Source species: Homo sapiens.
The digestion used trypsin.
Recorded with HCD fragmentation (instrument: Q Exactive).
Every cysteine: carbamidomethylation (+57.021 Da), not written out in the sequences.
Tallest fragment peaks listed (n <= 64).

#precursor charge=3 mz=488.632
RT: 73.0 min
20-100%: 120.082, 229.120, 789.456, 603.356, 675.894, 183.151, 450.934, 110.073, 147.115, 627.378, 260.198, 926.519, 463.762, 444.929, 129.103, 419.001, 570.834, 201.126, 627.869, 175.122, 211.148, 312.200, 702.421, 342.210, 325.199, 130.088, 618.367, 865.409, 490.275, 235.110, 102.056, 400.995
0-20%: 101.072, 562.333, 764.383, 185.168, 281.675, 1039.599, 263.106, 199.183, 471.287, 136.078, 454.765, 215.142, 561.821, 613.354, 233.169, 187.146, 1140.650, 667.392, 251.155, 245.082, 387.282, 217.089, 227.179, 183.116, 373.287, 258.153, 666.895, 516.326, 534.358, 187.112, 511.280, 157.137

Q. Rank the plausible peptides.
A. IPLTLHSVSELVR (firm, 99%)

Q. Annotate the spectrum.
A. 789.456 (y7); 603.356 (y5); 675.894 (y12²⁺); 183.151 (a2); 450.934 (y12³⁺); 110.073 (imm H); 627.378 (y11²⁺); 926.519 (y8); 463.762 (y8²⁺); 570.834 (y10²⁺); 175.122 (y1); 211.148 (b2); 702.421 (y6); 618.367 (y11-H2O²⁺); 102.056 (imm E); 1039.599 (y9); 454.765 (y8-H2O²⁺); 561.821 (y10-H2O²⁺); 1140.650 (y10); 667.392 (y12-NH3²⁺); 387.282 (y3); 666.895 (y12-H2O²⁺); 516.326 (y4)